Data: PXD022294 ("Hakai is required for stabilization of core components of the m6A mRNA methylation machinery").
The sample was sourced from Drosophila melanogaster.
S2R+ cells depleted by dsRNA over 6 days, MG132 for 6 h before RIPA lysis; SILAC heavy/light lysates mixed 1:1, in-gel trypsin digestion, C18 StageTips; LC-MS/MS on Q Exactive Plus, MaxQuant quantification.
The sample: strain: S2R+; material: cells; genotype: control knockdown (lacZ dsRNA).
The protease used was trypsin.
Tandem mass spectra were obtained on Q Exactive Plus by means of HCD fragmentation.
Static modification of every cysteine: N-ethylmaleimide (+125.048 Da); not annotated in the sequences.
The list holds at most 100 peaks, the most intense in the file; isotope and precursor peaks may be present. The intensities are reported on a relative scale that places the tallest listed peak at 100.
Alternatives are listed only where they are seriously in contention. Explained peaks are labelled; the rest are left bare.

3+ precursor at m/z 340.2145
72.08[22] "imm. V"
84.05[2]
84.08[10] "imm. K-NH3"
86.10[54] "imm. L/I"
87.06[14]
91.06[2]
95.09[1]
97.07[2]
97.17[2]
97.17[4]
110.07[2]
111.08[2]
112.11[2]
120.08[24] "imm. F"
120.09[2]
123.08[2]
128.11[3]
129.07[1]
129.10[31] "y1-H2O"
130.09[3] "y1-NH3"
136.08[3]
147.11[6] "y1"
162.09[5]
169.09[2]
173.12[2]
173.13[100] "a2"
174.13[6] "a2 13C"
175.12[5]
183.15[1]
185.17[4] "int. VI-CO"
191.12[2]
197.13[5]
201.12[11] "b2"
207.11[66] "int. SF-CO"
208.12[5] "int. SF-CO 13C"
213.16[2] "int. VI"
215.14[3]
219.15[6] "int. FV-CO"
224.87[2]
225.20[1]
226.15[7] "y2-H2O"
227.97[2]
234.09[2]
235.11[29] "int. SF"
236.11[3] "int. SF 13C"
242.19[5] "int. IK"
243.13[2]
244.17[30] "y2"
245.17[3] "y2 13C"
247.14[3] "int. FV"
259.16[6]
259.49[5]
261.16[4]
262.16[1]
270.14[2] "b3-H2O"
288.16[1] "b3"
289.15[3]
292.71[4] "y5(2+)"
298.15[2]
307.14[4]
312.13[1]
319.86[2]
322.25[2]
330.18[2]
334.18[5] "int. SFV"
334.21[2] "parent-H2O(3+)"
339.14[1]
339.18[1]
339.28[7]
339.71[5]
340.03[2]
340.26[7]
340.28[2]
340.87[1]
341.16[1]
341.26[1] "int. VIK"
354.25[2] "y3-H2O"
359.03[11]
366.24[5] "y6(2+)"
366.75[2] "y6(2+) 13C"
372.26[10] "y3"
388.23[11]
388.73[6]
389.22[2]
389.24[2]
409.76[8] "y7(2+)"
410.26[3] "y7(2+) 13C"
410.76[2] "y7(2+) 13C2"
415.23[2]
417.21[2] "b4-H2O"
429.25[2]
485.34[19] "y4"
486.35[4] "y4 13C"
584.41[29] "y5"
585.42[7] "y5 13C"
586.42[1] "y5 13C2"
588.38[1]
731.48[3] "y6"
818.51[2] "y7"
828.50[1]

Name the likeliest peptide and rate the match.
SLSFVIKPK [firm]

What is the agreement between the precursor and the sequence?
Calculation gives m/z 340.2147, hence an error of -0.6 ppm.